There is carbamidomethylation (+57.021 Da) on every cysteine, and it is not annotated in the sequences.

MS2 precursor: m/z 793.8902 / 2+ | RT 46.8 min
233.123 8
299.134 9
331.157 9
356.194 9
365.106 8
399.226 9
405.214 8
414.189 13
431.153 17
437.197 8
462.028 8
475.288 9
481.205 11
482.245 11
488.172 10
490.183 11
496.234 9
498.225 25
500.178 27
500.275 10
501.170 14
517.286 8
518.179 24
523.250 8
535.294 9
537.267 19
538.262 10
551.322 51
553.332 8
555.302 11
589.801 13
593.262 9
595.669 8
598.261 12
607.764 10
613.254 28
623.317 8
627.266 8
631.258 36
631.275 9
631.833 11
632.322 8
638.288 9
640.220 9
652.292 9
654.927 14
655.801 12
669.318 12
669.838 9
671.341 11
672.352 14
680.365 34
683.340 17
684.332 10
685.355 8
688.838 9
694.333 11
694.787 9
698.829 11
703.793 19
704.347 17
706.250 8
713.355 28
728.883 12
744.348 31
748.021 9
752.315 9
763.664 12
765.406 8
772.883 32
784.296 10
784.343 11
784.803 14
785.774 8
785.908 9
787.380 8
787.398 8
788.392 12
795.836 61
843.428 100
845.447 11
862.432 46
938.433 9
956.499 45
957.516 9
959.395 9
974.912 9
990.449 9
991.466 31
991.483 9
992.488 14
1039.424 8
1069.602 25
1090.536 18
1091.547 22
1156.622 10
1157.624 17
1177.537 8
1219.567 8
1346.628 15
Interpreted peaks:
m/z 551.322: y5
m/z 680.365: y6
m/z 843.428: y7
m/z 956.499: y8
m/z 1069.602: y9
m/z 535.294: y9^2+
m/z 1156.622: y10
m/z 431.153: b3
m/z 518.179: b4
m/z 631.275: b5
m/z 744.348: b6
m/z 500.178: b4-H2O
m/z 613.254: b5-H2O
Sequences that fit:
#1 DEWSLIYEPAHVK (0.99)
Chemical formula: C74H107N17O22 | Precursor error: -7.4 ppm | Share of listed intensity explained: 27% | Order not fixed by the main ion series: D1-W3, P9-K13

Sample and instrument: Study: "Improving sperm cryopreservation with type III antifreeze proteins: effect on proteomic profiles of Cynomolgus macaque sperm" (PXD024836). Sample details: organism: Macaca fascicularis; material: sperm. The proteins underwent trypsin digestion. Source instrument: timsTOF Pro.